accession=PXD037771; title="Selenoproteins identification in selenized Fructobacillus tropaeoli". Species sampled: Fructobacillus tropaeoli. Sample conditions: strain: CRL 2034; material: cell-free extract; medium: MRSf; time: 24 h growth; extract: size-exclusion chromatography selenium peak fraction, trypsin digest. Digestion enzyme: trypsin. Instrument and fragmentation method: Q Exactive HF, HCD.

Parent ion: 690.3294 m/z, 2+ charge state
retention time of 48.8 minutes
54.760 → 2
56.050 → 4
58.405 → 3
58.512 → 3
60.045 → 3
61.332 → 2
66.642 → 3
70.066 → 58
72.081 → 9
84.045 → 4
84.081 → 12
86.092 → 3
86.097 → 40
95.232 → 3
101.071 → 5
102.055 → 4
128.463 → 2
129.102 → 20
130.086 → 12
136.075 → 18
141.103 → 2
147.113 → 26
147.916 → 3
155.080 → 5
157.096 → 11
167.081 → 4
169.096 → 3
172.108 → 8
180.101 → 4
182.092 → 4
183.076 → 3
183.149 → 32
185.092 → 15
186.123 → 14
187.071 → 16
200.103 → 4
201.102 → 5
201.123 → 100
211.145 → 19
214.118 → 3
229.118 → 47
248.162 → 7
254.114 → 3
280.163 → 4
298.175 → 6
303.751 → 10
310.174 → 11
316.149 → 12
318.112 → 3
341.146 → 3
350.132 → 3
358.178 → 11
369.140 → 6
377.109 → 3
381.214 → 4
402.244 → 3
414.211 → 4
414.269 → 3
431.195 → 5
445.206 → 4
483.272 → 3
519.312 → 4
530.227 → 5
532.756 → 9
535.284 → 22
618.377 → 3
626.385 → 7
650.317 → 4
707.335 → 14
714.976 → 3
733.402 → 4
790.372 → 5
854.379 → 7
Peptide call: DISPLM[Oxidation]GDGPAYK
How sure: 0.99
Elemental formula: C60H94N14O21S
Monoisotopic mass: 1378.6439 Da
Error: +0.3 ppm
Intensity explained: 74%
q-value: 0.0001
From protein: Adenine phosphoribosyltransferase (apt, A0A3F3GYN1)
Neutral mass: 1378.644 Da
Stretches of unproven order: D1-I2, P4-L5, G9-P10
Peaks accounted for: 147.113 y1+ +K, 310.174 y2+ +Y, 381.214 y3+ +A, 535.284 y5+ +GP, 650.317 y6+ +D, 707.335 y7+ +G, 854.379 y8+ +M[Oxidation], 532.756 y10++ +PL, 229.118 b2+ +DI, 316.149 b3+ +S, 129.102 y1-H2O+, 130.086 y1-NH3+, 790.372 y8-CH4SO+, 201.123 a2+, 141.103 int. PA-CO, 155.080 int. GP, 157.096 int. SP-CO, 167.081 int. SP-H2O, 169.096 int. PA, 183.149 int. PL-CO, 185.092 int. SP, 211.145 int. PL, 280.163 int. ISP-H2O, 298.175 int. ISP, 341.146 int. DGPA, 358.178 int. PLM[Oxidation], 530.227 int. PLM[Oxidation]GD, 60.045 immonium S, 70.066 immonium P, 84.081 immonium K-NH3, 86.097 immonium L/I, 136.075 immonium Y